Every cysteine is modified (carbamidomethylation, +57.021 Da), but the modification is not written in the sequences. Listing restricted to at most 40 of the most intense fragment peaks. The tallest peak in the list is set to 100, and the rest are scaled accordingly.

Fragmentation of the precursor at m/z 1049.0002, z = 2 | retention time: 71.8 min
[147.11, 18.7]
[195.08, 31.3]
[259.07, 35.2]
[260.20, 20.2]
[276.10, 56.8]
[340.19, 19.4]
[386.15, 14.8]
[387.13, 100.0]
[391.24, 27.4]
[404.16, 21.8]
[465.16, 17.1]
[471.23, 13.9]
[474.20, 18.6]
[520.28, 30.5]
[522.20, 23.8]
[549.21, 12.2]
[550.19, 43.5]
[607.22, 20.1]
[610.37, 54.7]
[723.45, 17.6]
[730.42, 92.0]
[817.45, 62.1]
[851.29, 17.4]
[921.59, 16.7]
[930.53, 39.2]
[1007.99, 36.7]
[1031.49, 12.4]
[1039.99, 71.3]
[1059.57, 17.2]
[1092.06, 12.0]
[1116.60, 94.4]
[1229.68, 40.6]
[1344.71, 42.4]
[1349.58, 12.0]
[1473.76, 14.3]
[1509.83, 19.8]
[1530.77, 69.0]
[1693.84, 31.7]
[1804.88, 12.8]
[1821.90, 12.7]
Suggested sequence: QM(+15.99)QYGEDLGELSPIEMLK, very strong, 99%
Mods: oxidation on M2; Precursor error: +2.5 ppm; Explained intensity: 80%; Bond coverage: 15 of 17; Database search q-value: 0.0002; From protein: Uncharacterized protein (PSYICH_LOCUS1702, A0A9P0CBI3); Order not shown by the fragments: Q1-M2, P13-I14
Interpreted peaks: y1 at 147.11 | b2-NH3 at 259.07 | y2 at 260.20 | b2 at 276.10 | b3-H2O at 386.15 | b3-NH3 at 387.13 | y3 at 391.24 | b3 at 404.16 | int. YGED at 465.16 | int. PIEM at 471.23 | y4 at 520.28 | b4-H2O at 549.21 | b4-NH3 at 550.19 | b5-NH3 at 607.22 | y6 at 730.42 | y7 at 817.45 | b7-NH3 at 851.29 | y8 at 930.53 | p-H2O^2+ at 1039.99 | y9 at 1059.57 | y10 at 1116.60 | y11 at 1229.68 | y12 at 1344.71 | b12-H2O at 1349.58 | y13 at 1473.76 | y14 at 1530.77 | y15 at 1693.84 | y16-NH3 at 1804.88 | y16 at 1821.90

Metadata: The sample material stems from Psylliodes chrysocephalus. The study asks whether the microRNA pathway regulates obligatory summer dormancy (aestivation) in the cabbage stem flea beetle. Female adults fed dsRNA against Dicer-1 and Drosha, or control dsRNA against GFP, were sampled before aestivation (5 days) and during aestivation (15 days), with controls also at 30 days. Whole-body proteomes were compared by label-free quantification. Sample conditions: material: whole body, adult females (pool of 4). The protease here was trypsin. Tandem mass spectra were obtained on Q Exactive by means of HCD fragmentation.